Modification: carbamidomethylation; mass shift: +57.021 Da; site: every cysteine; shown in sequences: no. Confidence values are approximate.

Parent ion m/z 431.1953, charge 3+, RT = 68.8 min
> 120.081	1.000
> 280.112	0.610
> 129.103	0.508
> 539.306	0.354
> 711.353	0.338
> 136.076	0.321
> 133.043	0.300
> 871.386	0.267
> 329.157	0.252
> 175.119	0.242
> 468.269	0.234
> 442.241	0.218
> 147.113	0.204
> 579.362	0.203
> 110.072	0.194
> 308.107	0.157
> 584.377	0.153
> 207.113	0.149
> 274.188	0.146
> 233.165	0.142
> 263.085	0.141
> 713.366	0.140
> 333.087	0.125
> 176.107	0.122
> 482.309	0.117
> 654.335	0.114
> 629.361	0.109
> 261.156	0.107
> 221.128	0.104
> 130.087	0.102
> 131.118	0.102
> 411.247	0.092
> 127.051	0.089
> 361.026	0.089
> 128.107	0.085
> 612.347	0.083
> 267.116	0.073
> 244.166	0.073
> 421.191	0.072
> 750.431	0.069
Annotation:
175.119 → y1 +R
274.188 → y2 +V
411.247 → y3 +H
468.269 → y4 +G
539.306 → y5 +A
654.335 → y6 +D
711.353 → y7 +G
871.386 → y8 +C
308.107 → b2 +CF
421.191 → b3 +I
133.043 → a1
280.112 → a2
333.087 → internal CGD
110.072 → H immonium
120.081 → F immonium
Proposed peptides:
* CFICGDAGHVR (0.99)
Error: +3.3 ppm | Share of listed intensity explained: 53% | Neutral mass: 1290.564 Da

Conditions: The sample was sourced from Homo sapiens. Recorded for this sample: strain: HEK293T; material: cells; method: Q Exactive, data-dependent MS/MS. The sample was digested using trypsin. Frag. method: HCD.